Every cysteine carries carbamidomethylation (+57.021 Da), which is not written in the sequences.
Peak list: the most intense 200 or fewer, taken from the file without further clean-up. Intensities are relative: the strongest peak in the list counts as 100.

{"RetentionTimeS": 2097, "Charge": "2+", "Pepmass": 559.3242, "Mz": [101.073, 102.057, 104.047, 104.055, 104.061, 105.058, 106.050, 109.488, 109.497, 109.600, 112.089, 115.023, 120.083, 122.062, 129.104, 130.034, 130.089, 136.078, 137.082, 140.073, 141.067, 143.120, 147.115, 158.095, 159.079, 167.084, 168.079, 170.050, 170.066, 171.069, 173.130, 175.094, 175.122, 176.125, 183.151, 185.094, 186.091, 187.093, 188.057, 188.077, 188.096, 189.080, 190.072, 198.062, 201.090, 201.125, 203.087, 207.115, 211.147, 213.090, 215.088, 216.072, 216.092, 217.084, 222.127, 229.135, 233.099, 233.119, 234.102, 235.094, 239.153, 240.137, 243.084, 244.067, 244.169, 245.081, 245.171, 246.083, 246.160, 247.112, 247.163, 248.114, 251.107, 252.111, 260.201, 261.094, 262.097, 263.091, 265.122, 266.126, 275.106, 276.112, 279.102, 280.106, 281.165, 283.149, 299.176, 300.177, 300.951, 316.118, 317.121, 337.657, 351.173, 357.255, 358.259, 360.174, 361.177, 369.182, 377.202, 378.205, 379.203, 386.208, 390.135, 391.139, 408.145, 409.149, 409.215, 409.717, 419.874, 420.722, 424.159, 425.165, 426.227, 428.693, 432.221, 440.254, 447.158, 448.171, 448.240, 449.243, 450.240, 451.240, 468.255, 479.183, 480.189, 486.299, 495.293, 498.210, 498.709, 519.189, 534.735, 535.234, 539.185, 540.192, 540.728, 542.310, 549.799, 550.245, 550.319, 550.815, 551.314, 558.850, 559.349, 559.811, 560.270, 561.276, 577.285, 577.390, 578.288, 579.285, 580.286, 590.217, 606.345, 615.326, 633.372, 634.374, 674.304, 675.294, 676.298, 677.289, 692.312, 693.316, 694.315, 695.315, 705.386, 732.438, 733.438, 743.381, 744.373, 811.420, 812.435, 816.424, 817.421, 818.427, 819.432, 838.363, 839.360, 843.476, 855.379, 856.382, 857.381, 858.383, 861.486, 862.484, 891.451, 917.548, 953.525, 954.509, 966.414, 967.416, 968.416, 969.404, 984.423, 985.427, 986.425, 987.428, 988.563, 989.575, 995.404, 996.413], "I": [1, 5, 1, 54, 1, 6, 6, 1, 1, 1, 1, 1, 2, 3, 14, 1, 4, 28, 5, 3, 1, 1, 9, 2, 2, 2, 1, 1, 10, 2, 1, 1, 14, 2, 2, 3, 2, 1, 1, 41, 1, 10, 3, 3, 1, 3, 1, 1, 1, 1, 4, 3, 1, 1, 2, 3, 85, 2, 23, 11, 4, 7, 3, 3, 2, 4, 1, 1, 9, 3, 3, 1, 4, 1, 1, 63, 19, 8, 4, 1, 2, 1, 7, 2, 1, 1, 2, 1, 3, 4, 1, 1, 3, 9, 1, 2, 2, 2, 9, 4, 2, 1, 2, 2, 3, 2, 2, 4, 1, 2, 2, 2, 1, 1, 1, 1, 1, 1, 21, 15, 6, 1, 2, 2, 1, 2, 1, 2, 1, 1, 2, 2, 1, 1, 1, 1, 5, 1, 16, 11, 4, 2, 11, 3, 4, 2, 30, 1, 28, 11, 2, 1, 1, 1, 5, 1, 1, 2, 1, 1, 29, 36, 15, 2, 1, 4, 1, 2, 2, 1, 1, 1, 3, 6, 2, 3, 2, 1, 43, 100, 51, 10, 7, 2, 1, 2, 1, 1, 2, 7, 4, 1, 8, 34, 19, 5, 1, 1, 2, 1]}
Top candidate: QKEVFEPIK (confidence 0.90)
Formula: C52H84N12O15; Monoisotopic mass: 1116.6179 Da; Precursor error: +14.2 ppm; Matched intensity: 9%; Cleavages seen: 8 of 8; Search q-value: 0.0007; Source protein: Cysteine--tRNA ligase (cysS, A0A1D2LV38); Protein positions: 12-20; Residues whose order the peaks leave open: none
Ion assignments: 147.115 [y1] | 260.201 [y2] | 357.255 [y3] | 486.299 [y4] | 633.372 [y5] | 732.438 [y6] | 861.486 [y7] | 495.293 [y8²⁺] | 386.208 [b3] | 129.104 [y1-H2O] | 130.089 [y1-NH3] | 843.476 [y7-H2O] | 239.153 [b2-H2O] | 240.137 [b2-NH3] | 369.182 [b3-NH3] | 468.255 [b4-NH3] | 615.326 [b5-NH3] | 743.381 [b6-H2O] | 744.373 [b6-NH3] | 420.722 [b7-H2O²⁺] | 953.525 [b8-H2O] | 954.509 [b8-NH3] | 101.073 [a1] | 550.319 [precursor-H2O²⁺] | 102.057 [imm E] | 120.083 [imm F] | 358.259 [y3 13C] | 634.374 [y5 13C] | 733.438 [y6 13C] | 862.484 [y7 13C]
Another precursor seems to contribute: MEYDEAMAR/2 at m/z 558.24, with 175.122 [y1] | 246.160 [y2] | 261.094 [b2] | 377.202 [y3] | 424.159 [b3] | 448.240 [y4] | 539.185 [b4] | 577.285 [y5] | 692.312 [y6] | 855.379 [y7] | 984.423 [y8]

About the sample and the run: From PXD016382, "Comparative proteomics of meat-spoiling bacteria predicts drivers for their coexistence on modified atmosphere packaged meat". Recorded for this sample: material: bacterial cells; medium: meat simulation medium; time: exponential growth phase. Digest: trypsin. Fragmentation was carried out by HCD, with Q Exactive HF-X as the instrument.